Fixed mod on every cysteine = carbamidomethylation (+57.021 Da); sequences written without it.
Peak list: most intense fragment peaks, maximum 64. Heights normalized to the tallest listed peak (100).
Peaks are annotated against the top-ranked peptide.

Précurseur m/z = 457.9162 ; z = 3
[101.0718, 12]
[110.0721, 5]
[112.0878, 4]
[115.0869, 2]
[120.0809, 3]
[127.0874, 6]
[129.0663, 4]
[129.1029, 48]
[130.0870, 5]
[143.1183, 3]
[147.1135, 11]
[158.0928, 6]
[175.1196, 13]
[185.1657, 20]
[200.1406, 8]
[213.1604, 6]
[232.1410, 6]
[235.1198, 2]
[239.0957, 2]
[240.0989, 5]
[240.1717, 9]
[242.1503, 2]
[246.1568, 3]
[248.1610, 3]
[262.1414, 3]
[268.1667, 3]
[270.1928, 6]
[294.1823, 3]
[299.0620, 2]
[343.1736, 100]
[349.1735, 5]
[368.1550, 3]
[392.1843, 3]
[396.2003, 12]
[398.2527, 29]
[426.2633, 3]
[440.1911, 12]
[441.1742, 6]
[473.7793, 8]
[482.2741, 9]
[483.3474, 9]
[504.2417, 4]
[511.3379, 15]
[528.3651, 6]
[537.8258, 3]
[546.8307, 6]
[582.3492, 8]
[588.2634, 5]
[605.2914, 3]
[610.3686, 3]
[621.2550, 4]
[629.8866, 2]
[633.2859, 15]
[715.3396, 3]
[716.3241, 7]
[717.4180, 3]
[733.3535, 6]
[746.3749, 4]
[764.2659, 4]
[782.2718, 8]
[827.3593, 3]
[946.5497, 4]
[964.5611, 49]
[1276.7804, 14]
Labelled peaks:
129.10,y1-H2O
398.25,b3
511.34,b4
101.07,Imm-Q
147.11,y1
716.32,y6-NH3
127.09,b2-NH3^2
733.35,y6
270.19,b2
130.09,y1-NH3
349.17,y3
588.26,y5-NH3
112.09,Imm-R-NH3
605.29,y5
715.34,y6-H2O
262.14,y2
Rank 1: RLQLQQQQSDK, probability 0.90 or RIQLQQQQSDK, probability 0.05
Mass alone cannot separate the I and L versions.
Bond coverage: 8 of 10; Precursor neutral mass: 1370.727 Da

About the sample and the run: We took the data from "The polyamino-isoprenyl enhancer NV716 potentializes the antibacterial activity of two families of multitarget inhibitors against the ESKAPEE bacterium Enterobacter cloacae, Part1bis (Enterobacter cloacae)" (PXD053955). The sample material stems from Enterobacter cloacae. The proteins were cleaved with trypsin. Recorded on Q Exactive Plus. Where isotope peaks gave a fragment's charge, it was converted to its singly charged m/z.